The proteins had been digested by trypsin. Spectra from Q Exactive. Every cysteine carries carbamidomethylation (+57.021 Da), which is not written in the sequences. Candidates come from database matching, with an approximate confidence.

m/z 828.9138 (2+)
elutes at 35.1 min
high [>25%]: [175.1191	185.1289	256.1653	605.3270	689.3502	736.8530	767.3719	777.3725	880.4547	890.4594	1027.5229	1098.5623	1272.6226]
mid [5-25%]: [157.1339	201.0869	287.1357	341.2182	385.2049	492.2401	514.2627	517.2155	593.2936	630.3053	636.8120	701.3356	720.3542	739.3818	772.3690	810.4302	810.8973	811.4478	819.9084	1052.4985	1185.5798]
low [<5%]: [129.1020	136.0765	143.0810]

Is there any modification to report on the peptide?
No, none to report.

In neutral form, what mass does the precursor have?
The calculation (m/z − 1.00728) × 2 returns 1655.813 Da.

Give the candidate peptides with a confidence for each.
1. LAAESSAHIGDLTSER: 99%

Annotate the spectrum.
* 777.3725 = y7
* 175.1191 = y1
* 890.4594 = y8
* 1027.5229 = y9
* 605.3270 = y5
* 1272.6226 = y12
* 185.1289 = b2
* 767.3719 = b8
* 1098.5623 = y10
* 256.1653 = b3
* 736.8530 = y14++
* 880.4547 = b9
* 819.9084 = prec-H2O++
* 636.8120 = y12++
* 1185.5798 = y11
* 201.0869 = internal AE
* 701.3356 = y13++
* 514.2627 = y9++
* 492.2401 = y4
* 772.3690 = y15++
* 1052.4985 = b11
* 593.2936 = y11++
* 157.1339 = a2
* 385.2049 = b4
* 720.3542 = y6
* 630.3053 = b7
* 287.1357 = y2-NH3
* 143.0810 = internal AA

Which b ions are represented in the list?
b2, b3, b4, b7, b8, b9 and b11.

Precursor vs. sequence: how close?
Calculation gives m/z 828.9130, hence an error of +0.9 ppm.

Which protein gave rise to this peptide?
Adventurous-gliding motility protein Z (aglZ, Q1D823), residues 873 to 888.

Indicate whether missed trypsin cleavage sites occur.
Missed cleavages: none.